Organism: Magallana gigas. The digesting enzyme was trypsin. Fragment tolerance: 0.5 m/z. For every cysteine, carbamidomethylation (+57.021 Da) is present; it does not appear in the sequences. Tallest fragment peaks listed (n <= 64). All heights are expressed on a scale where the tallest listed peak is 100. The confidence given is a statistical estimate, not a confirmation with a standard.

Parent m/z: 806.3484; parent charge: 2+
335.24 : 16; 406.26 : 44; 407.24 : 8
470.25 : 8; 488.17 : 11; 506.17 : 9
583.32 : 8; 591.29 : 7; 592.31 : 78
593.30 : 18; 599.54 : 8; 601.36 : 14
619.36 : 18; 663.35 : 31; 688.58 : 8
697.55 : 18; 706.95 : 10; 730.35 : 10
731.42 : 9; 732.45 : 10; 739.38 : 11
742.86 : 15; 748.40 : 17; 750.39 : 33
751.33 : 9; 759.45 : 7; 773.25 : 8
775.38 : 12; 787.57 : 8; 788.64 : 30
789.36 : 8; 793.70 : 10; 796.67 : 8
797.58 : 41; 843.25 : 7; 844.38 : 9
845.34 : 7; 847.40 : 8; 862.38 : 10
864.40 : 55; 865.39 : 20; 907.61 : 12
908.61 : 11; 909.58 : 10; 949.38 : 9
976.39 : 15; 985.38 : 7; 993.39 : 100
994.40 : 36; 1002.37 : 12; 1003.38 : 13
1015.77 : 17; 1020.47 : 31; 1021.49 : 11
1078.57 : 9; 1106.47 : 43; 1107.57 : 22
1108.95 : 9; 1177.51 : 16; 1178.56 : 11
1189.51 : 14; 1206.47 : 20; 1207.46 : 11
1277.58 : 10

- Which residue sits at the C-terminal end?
  Arginine, written R.

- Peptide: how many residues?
  Length: 14 residues.

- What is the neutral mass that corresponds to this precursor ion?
  Multiplying (m/z − 1.00728) by 2 gives a neutral mass of 1610.682 Da.

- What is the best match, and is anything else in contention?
  MSSEAIENSAWACR
Confidence: very high

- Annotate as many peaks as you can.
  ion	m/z
y2	335.24
y3	406.26
b5-H2O	488.17
b5	506.17
a6	591.29
y4	592.31
y4 iso1	593.30
b6-H2O	601.36
b6	619.36
y5	663.35
y12++	697.55
b7-H2O	730.35
b7	748.40
y6	750.39
y6 iso1	751.33
p-H2O++	797.58
b8-H2O	844.38
y7-NH3	847.40
b8	862.38
y7	864.40
y7 iso1	865.39
b9	949.38
y8-NH3	976.39
y8	993.39
y8 iso1	994.40
b10-H2O	1002.37
b10-NH3	1003.38
b10	1020.47
b10 iso1	1021.49
y9	1106.47
y9 iso1	1107.57
y10	1177.51
y10 iso1	1178.56
b11-NH3	1189.51
b11	1206.47
b11 iso1	1207.46
b12	1277.58

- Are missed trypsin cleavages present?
  It has none.

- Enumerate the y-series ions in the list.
  y2, y3, y4, y5, y6, y7, y8, y9, y10 and y12.